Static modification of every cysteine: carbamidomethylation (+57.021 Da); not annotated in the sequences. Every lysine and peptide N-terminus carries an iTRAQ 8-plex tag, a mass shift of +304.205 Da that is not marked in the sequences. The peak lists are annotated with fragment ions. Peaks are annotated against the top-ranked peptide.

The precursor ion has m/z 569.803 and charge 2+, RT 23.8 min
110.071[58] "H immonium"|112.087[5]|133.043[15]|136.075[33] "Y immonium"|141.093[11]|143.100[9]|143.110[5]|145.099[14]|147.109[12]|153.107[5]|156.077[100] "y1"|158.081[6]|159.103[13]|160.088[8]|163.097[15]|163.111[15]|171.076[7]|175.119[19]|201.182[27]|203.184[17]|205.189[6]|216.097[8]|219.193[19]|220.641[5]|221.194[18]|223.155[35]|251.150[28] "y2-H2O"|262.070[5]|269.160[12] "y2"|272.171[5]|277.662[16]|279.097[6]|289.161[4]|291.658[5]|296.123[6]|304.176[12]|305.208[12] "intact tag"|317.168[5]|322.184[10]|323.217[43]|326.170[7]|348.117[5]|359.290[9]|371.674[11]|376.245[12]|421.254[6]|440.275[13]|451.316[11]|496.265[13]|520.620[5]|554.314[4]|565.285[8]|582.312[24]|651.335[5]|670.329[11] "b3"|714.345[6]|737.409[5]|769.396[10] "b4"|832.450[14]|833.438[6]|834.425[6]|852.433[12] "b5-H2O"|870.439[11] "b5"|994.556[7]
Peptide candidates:
- DSYVTIH | fairly confident
Modified residues: only the fixed ones
Share of listed intensity explained: 33%
Backbone bonds with an ion: 4 of 6
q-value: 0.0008
Source protein: Metalloendopeptidase (Q20AS7)
Measured neutral mass: 1137.591 Da

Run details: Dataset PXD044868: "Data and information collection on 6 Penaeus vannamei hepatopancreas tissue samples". Species: Penaeus vannamei. Digested with trypsin. Instrument of acquisition: Q Exactive HF.